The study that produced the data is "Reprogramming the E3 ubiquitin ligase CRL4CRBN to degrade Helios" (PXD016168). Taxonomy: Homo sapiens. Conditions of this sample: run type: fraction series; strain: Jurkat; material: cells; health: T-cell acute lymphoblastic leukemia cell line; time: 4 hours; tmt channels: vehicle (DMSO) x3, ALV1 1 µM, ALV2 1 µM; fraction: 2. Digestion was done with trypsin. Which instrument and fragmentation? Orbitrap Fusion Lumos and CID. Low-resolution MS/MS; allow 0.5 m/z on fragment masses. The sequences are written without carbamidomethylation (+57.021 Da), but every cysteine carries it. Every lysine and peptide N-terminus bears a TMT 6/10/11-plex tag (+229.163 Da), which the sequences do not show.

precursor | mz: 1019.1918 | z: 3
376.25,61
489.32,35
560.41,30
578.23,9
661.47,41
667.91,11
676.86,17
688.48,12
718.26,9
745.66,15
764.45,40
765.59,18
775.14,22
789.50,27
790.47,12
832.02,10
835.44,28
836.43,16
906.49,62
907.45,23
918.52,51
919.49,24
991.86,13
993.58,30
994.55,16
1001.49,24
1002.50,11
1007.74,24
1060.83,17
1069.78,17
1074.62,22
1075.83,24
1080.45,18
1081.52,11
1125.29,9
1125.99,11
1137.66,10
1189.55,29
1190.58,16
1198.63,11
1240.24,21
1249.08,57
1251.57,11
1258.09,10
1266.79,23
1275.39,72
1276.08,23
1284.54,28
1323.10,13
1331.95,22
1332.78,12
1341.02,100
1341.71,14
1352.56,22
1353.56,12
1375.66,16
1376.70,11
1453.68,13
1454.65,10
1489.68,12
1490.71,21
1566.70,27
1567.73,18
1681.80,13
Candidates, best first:
- NFSSVAASSGNTTLNGEDGVEQTAIK (high)
Monoisotopic mass: 3054.5511 Da; Precursor mass error: +0.8 ppm; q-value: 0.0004; Species: Homo sapiens; Residues whose order the peaks leave open: N1-S3, S4-V5, G10-N11, G16-D18, G19-V20
Annotation:
b25^2 1341.02
b24-18^2 1275.39
b7 906.49
y1 376.25
b23^2 1249.08
y6 918.52
y4 661.47
b5 764.45
y2 489.32
y3 560.41
b8 993.58
b6 835.44
y5 789.50
b14 1566.70
y6 isotope 919.49
y19^2 1075.83
b7 isotope 907.45
y8 1074.62
b12 1352.56
b14 isotope 1567.73
b9 1080.45
b5 isotope 765.59
b20^2 1069.78
b8 isotope 994.55
y11 1375.66
b6 isotope 836.43
y12^2 745.66
b13 1453.68
y5 isotope 790.47
y11^2 688.48
y12 1489.68
b12 isotope 1353.56
b9 isotope 1081.52
y11 isotope 1376.70
b11 1251.57
b15-18^2 832.02
b13 isotope 1454.65
b10 or y21-18^2 1137.66
b3 578.23